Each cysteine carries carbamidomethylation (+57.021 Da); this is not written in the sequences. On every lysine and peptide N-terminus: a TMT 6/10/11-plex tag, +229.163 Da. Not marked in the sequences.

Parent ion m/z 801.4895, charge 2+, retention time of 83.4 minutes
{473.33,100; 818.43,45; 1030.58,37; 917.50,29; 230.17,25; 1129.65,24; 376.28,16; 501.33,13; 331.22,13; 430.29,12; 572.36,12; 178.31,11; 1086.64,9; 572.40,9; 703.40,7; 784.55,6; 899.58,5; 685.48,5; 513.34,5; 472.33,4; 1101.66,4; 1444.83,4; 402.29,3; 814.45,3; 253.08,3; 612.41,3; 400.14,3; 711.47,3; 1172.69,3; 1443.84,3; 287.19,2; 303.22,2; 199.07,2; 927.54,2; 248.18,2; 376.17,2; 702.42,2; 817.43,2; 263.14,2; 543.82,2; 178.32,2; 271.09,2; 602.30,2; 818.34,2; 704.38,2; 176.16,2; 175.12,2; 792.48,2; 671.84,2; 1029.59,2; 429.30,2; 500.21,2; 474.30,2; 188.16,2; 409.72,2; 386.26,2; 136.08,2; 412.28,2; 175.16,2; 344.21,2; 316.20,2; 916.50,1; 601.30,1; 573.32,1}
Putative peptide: TVAAMDVLVPK (confident)
Elemental formula: C67[13C]8H130N14[15N]2O19S
Theoretical neutral mass: 1600.9628 Da
Explained intensity: 77%
Precursor neutral mass: 1600.964 Da
Residues whose order the peaks leave open: none
Peak assignments: {"whole tag": 230.17, "a1": 303.22, "b1": 331.22, "y1": 376.28, "a2": 402.29, "b2-H2O": 412.28, "b2": 430.29, "y2": 473.33, "b3": 501.33, "b4": 572.36, "y3": 572.40, "y4": 685.48, "b5": 703.40, "y5": 784.55, "p-H2O++": 792.48, "b6": 818.43, "y6": 899.58, "b7": 917.50, "b8": 1030.58, "y8": 1101.66, "b9": 1129.65, "y9": 1172.69}

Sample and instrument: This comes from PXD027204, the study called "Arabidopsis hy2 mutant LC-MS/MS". Taxon: Arabidopsis thaliana. Conditions of this sample: strain: Col-4; material: seedlings; genotype: wild type; medium: half-strength Murashige and Skoog, 1% sucrose, agar; fraction: 5. Enzymatic digestion was performed using trypsin. Recorded with HCD fragmentation (instrument: Orbitrap Fusion Lumos).